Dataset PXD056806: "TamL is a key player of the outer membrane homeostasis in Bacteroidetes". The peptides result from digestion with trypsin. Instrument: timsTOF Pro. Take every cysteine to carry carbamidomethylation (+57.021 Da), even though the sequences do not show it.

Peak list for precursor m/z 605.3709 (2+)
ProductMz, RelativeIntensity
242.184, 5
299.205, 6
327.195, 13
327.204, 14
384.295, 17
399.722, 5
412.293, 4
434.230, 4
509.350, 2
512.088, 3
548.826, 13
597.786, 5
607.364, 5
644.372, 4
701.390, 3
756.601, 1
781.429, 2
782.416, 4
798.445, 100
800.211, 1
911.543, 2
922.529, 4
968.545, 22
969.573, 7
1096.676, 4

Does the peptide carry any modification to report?
No, none to report.

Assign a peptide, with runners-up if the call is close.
{"IKGIPGPTGTIR": 0.99}

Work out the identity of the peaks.
242.184  b2
299.205  b3
384.295  a4
399.722  y8++
412.293  b4
509.350  b5
548.826  y11++
644.372  y6
701.390  y7
781.429  y8-NH3
798.445  y8
911.543  y9
922.529  b10
968.545  y10

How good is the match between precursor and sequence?
The calculated m/z is 605.3693, so the error is +2.6 ppm.

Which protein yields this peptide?
GldM (gldM, Q5EGM3), residues 404 to 415; number of other genes with the same peptide: 2.

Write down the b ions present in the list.
b2, b3, b4, b5 and b10.